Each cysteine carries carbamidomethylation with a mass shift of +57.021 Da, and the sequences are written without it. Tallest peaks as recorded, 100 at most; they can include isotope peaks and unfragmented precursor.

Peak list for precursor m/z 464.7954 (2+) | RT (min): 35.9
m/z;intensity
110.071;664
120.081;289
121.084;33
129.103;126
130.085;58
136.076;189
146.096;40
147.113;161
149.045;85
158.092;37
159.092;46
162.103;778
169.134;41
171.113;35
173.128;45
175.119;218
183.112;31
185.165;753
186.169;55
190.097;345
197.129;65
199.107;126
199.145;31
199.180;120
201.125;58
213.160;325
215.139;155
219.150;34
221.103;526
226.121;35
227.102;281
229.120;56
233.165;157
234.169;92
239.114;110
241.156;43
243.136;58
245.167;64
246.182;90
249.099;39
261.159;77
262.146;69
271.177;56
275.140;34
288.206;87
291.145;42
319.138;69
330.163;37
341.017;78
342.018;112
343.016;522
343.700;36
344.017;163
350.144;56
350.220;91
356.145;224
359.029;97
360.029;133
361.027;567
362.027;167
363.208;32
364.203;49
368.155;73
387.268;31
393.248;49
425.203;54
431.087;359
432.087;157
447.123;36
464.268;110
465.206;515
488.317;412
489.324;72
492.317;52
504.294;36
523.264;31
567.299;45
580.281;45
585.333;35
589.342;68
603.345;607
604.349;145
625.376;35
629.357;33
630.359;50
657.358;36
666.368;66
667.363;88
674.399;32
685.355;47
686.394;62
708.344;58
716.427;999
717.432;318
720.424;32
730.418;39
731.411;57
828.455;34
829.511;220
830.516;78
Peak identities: 175.12 (y1); 288.21 (y2); 387.27 (y3); 488.32 (y4); 603.35 (y5); 716.43 (y6); 829.51 (y7); 213.16 (b2); 158.09 (y1-NH3); 271.18 (y2-NH3); 585.33 (y5-H2O); 185.17 (a2); 330.16 (internal IDT); 186.17 (a2 13C); 489.32 (y4 13C); 604.35 (y5 13C); 717.43 (y6 13C); 830.52 (y7 13C)
Ranking:
1) VLIDTVIR, 0.99
PTMs: none
Formula: C42H77N11O12
Theoretical neutral mass: 927.5753 Da
Share of listed intensity explained: 31%
Bonds covered: 7 of 7
From protein: Caspase-1 (CASP1, A0A3Q1MFA5)
Location: 56-63
Organism: Bos taurus
Order not shown by the fragments: none
Probably co-isolated: LVHPGVAEVVFVK, 3+, precursor 465.28. Ions: 147.11 (y1); 246.18 (y2); 350.22 (b3); 393.25 (y3); 492.32 (y4); 504.29 (b5); 674.40 (b7); 720.42 (y6)

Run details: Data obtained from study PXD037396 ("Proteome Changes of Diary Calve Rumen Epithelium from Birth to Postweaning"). Source species: Bos taurus. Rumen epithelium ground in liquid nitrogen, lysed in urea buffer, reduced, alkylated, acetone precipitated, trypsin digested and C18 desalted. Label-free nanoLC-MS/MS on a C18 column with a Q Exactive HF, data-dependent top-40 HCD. Digestion enzyme: trypsin. Instrument: Q Exactive HF; fragmentation: HCD.